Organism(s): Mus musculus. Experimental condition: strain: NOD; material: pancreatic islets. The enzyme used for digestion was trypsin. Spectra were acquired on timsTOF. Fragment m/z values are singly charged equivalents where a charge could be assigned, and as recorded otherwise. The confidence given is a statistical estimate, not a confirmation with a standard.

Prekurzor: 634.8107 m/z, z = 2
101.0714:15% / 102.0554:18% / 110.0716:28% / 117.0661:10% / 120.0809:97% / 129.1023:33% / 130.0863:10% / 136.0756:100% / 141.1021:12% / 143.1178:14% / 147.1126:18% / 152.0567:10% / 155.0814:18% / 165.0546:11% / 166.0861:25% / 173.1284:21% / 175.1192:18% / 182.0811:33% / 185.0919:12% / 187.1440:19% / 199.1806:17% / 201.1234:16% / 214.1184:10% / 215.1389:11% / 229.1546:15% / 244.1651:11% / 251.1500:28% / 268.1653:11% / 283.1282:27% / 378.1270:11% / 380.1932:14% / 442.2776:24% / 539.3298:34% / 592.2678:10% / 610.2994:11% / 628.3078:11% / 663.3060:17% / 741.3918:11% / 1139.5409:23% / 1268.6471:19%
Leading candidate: LHEFTISGTTY
How sure: high, 99%
Could also be: none found
Formula: C58H85N13O19
Theoretical neutral mass: 1267.6085 Da
Error: -1.3 ppm
Cleavages seen: 6 of 10
Protein: Sarcoplasmic/endoplasmic reticulum calcium ATPase 3 (Atp2a3, Q64518)
Residues: 379-389
Protein's organism: Mus musculus
Neutral mass: 1267.607 Da
Order taken from the database: L1-H2, F4-T5, S7-T9
Labelled peaks:
101.0714:15% "?" / 102.0554:18% "imm E" / 110.0716:28% "imm H" / 117.0661:10% "?" / 120.0809:97% "imm F" / 129.1023:33% "?" / 130.0863:10% "?" / 136.0756:100% "imm Y" / 141.1021:12% "?" / 143.1178:14% "?" / 147.1126:18% "?" / 152.0567:10% "?" / 155.0814:18% "?" / 165.0546:11% "?" / 166.0861:25% "?" / 173.1284:21% "int IS-CO" / 175.1192:18% "?" / 182.0811:33% "y_1" / 185.0919:12% "?" / 187.1440:19% "int TI-CO" / 199.1806:17% "?" / 201.1234:16% "int IS" / 214.1184:10% "?" / 215.1389:11% "int TI" / 229.1546:15% "?" / 244.1651:11% "?" / 251.1500:28% "b_2" / 268.1653:11% "?" / 283.1282:27% "y_2" / 378.1270:11% "?" / 380.1932:14% "b_3" / 442.2776:24% "?" / 539.3298:34% "?" / 592.2678:10% "?" / 610.2994:11% "b_5-H2O" / 628.3078:11% "b_5" / 663.3060:17% "?" / 741.3918:11% "b_6" / 1139.5409:23% "?" / 1268.6471:19% "?"